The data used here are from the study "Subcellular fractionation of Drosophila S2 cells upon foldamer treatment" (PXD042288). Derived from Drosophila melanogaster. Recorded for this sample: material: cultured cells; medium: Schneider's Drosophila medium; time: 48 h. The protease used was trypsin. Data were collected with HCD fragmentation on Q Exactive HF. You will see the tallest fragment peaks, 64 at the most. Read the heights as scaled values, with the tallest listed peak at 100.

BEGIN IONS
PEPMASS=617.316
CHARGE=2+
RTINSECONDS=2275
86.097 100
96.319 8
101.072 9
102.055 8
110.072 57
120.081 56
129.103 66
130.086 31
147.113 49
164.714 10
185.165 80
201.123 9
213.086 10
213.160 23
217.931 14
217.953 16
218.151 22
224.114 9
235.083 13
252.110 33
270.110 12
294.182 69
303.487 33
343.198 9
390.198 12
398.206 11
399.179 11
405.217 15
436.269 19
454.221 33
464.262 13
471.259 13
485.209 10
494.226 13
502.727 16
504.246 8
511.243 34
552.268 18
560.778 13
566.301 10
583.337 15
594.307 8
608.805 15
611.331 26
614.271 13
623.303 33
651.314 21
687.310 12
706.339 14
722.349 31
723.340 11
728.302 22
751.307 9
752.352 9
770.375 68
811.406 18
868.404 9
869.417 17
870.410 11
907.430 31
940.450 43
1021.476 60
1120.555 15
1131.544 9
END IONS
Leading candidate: LVNHFAEEFK
Assignment confidence: 0.99
PTMs: none
Elemental formula: C58H84N14O16
Backbone bonds with an ion: 9 of 9
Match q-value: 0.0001
Residues whose order the peaks leave open: none
Identified fragments: imm L/I = 86.097, imm E = 102.055, imm H = 110.072, imm F = 120.081, y1-H2O = 129.103, y1-NH3 = 130.086, y1 = 147.113, a2 = 185.165, b2 = 213.160, int. NH-CO = 224.114, int. NH = 252.110, y2 = 294.182, int. NHF = 399.179, y3-H2O = 405.217, a4 = 436.269, y7^2+ = 454.221, b4 = 464.262, y8-NH3^2+ = 502.727, y8^2+ = 511.243, y4 = 552.268, y9^2+ = 560.778, a5 = 583.337, b5-NH3 = 594.307, p-NH3^2+ = 608.805, b5 = 611.331, y5 = 623.303, y6-H2O = 752.352, y6 = 770.375, b7 = 811.406, y7 = 907.430, b8 = 940.450, y8 = 1021.476, y9 = 1120.555
Likely interfering peptide: IPDGKPENQFAFNGDAK [z=3] - y2 = 218.151, y4 = 390.198, y5 = 504.246, y6 = 651.314, y7 = 722.349, y8 = 869.417